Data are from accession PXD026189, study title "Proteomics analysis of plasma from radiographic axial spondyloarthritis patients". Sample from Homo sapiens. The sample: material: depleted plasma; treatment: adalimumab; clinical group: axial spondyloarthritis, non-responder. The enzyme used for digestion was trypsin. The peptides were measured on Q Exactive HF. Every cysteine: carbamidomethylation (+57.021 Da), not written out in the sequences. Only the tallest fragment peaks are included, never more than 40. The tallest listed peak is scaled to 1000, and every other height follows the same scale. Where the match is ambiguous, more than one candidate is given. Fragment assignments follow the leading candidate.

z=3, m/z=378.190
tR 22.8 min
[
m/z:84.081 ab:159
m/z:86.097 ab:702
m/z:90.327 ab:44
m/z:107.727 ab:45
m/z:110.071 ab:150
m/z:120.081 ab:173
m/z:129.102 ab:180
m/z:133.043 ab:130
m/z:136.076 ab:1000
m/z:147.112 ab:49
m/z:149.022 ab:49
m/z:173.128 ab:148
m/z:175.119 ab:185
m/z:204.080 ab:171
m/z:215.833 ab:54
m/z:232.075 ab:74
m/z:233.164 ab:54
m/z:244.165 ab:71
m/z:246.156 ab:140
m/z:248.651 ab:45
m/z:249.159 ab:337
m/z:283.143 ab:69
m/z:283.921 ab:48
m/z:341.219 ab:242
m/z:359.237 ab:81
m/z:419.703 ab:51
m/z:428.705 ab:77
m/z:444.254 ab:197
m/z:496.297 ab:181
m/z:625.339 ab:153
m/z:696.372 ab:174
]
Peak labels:
mz,ion
86.097,imm(L/I)
110.071,imm(H)
133.043,imm(C(cam))
136.076,imm(Y)
175.119,y1
204.080,int CA-CO
232.075,int CA
246.156,y2
248.651,y4++
249.159,a2
359.237,y3
419.703,y7-H2O++
428.705,y7++
496.297,y4
625.339,y5
696.372,y6
Potential peptides:
- YICAEHLAR	very strong
Modified residues: only the fixed ones
Molecular formula: C49H77N15O14S
Calculated mass: 1131.5495 Da
Bond coverage: 7 of 8
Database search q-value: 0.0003
Source protein: Apolipoprotein(a) (LPA, P08519)
Residues: 1973-1981
Taxon: Homo sapiens
Neutral mass: 1131.548 Da
Stretches of unproven order: Y1-I2